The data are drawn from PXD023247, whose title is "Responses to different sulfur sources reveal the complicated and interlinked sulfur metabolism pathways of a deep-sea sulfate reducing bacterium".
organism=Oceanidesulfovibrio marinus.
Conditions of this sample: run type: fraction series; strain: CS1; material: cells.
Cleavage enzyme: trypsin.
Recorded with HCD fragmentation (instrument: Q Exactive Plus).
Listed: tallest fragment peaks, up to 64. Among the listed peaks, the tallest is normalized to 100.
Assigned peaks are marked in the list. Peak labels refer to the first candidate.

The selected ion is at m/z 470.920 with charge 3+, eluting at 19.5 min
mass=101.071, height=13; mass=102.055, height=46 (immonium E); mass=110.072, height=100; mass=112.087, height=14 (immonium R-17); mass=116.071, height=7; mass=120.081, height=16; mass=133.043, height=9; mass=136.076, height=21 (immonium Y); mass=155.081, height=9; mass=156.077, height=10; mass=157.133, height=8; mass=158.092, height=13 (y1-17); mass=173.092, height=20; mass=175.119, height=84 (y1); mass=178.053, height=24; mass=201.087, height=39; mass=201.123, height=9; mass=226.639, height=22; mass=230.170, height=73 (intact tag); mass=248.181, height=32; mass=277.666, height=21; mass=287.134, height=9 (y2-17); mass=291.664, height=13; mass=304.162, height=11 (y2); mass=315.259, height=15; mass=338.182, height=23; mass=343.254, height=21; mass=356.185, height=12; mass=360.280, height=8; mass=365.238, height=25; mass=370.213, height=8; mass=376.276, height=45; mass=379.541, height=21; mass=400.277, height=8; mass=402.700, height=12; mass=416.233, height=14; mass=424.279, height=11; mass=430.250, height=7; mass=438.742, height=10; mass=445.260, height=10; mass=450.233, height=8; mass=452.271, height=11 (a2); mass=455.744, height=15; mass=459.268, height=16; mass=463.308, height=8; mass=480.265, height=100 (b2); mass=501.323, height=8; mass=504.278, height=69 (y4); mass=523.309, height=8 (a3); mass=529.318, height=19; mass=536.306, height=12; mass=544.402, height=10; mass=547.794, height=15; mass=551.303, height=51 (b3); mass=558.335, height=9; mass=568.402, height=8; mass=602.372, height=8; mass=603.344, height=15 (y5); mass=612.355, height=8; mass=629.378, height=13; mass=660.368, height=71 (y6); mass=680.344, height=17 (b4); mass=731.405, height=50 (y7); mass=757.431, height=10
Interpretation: (tmt)-SYAEAGVSLER
Estimated probability: 0.99
PTMs: a TMT 6/10/11-plex tag on the N-terminus; Formula: C58[13C]4H100N15[15N]O21; Theoretical neutral mass: 1409.7353 Da; Explained intensity: 46%; Bond coverage: 8 of 10; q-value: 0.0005; Species: Oceanidesulfovibrio marinus